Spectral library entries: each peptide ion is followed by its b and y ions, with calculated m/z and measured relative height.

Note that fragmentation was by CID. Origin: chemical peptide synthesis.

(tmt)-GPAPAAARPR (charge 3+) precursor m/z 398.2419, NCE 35
175.119 (0.290) "y1"; 214.640 (0.020) "y3^2+"; 250.159 (0.050) "y4^2+"; 272.172 (0.260) "y2"; 285.677 (0.140) "y5^2+"
287.192 (0.190) "b1"; 321.196 (0.110) "y6^2+"; 369.722 (0.430) "y7^2+"; 384.244 (0.230) "b2"; 405.241 (0.060) "y8^2+"
428.273 (0.080) "y3"; 453.767 (0.160) "y9^2+"; 455.282 (1.000) "b3"; 461.277 (0.120) "b8^2+"; 499.310 (0.130) "y4"
509.803 (0.380) "b9^2+"; 552.334 (0.050) "b4"; 570.347 (0.140) "y5"; 623.371 (0.200) "b5"; 641.384 (0.050) "y6"
694.409 (0.040) "b6"; 738.437 (0.040) "y7"; 765.446 (0.030) "b7"

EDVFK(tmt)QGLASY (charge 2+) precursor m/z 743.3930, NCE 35
245.077 (0.010) "b2"; 269.113 (0.070) "y2"; 340.150 (0.080) "y3"; 344.145 (0.050) "b3"; 453.234 (0.030) "y4"
488.769 (0.020) "b6^2+"; 491.214 (0.030) "b4"; 510.256 (0.080) "y5"; 517.279 (0.050) "b7^2+"; 571.824 (0.140) "y8^2+"
573.821 (0.260) "b8^2+"; 609.340 (0.810) "b9^2+"; 621.358 (0.170) "y9^2+"; 638.314 (0.320) "y6"; 652.856 (1.000) "b10^2+"
678.872 (0.040) "y10^2+"; 848.472 (0.350) "b5"; 976.530 (0.310) "b6"; 995.572 (0.170) "y7"; 1033.552 (0.080) "b7"
1142.641 (0.160) "y8"; 1146.636 (0.370) "b8"; 1217.673 (0.120) "b9"

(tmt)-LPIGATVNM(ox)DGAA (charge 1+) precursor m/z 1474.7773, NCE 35
440.307 (0.043) "b2"; 553.391 (0.152) "b3"; 594.219 (0.043) "y6"; 610.413 (0.065) "b4"; 681.450 (0.228) "b5"
693.287 (0.022) "y7"; 782.497 (0.272) "b6"; 794.335 (0.011) "y8"; 865.372 (0.011) "y9"; 881.566 (0.337) "b7"
922.393 (0.043) "y10"; 995.609 (0.337) "b8"; 1035.478 (0.011) "y11"; 1132.530 (1.000) "y12"; 1142.644 (0.141) "b9"
1257.671 (0.859) "b10"; 1314.693 (0.435) "b11"; 1385.730 (0.848) "b12"